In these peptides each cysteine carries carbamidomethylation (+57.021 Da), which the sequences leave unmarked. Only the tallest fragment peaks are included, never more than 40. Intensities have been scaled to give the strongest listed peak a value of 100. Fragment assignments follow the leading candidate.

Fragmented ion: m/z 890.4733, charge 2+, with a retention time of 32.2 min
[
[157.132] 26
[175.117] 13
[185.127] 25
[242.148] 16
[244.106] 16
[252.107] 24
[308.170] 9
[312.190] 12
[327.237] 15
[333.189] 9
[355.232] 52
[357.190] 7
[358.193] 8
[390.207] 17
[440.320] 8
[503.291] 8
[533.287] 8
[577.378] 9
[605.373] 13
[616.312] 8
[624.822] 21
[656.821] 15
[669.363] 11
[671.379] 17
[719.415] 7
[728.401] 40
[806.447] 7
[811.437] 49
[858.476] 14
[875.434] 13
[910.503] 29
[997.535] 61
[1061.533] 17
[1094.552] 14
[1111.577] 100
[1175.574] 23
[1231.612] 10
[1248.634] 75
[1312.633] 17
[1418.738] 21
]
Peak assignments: 175.117 -> y1+ +R | 333.189 -> y3+ +GT | 390.207 -> y4+ +G | 503.291 -> y5+ +L | 671.379 -> y7+ +PA | 728.401 -> y8+ +G | 875.434 -> y9+ +M(ox) | 1061.533 -> y11+ +SV | 1175.574 -> y12+ +N | 1312.633 -> y13+ +H | 656.821 -> y13++ | 185.127 -> b2+ +AI | 355.232 -> b4+ +IG | 605.373 -> b6+ +IH | 719.415 -> b7+ +N | 806.447 -> b8+ +S | 811.437 -> y9-CH4SO+ | 910.503 -> y10-CH4SO+ | 997.535 -> y11-CH4SO+ | 1111.577 -> y12-CH4SO+ | 1248.634 -> y13-CH4SO+ | 624.822 -> y13-CH4SO++ | 1418.738 -> y15-CH4SO+ | 157.132 -> a2+ | 327.237 -> a4+ | 577.378 -> a6+ | 858.476 -> prec-CH4SO++ | 242.148 -> internal ALG | 308.170 -> internal GIH
Top hit: AIIGIHNSVM(ox)GPALGGTR
Certainty: very high, 98%
Could also be: -
Modifications: oxidation on M10
Intensity explained: 86%
Backbone bonds with an ion: 13 of 17
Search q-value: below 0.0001
Order taken from the database: A1-I2, I3-G4, P12-A13, G16-T17

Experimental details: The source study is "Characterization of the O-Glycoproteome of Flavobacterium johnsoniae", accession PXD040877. Sample from Flavobacterium johnsoniae UW101. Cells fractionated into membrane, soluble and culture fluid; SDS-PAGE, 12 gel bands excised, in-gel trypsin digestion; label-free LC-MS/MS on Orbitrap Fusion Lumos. Proteolysis was carried out with trypsin. Instrument: Orbitrap Fusion Lumos.